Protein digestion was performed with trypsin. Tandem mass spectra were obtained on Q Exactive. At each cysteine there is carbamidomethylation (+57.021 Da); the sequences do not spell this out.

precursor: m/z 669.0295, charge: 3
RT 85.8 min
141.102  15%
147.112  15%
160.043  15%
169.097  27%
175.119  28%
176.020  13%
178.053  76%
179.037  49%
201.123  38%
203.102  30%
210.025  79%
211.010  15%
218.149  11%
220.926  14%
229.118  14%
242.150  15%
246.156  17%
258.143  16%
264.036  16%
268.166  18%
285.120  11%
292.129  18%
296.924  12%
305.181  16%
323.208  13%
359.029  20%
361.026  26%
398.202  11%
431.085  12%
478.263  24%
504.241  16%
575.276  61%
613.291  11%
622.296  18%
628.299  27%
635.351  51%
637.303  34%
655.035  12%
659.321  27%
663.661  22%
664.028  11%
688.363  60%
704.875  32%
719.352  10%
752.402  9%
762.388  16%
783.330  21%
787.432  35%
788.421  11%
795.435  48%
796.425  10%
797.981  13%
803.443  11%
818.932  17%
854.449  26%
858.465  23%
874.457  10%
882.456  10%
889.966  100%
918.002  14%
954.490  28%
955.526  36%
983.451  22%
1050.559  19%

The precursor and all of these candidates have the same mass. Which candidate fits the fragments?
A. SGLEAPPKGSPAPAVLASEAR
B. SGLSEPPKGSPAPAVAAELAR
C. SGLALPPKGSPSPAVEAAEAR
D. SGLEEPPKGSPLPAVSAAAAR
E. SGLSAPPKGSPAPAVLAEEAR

It's E: SGLSAPPKGSPAPAVLAEEAR. Per candidate, the matched b and y ions number 4 for A, 6 for B, 4 for C, 5 for D and 14 for E.

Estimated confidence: confident, 99%
Fragment annotation:
575.276  y5
688.363  y6
795.435  b9
955.526  y9
787.432  y7
175.119  y1
478.263  y9++
858.465  y8
1050.559  b12
268.166  internal PAV
246.156  y2
258.143  b3
504.241  y4
323.208  internal PPK
398.202  b5-H2O
874.457  y18++
882.456  b10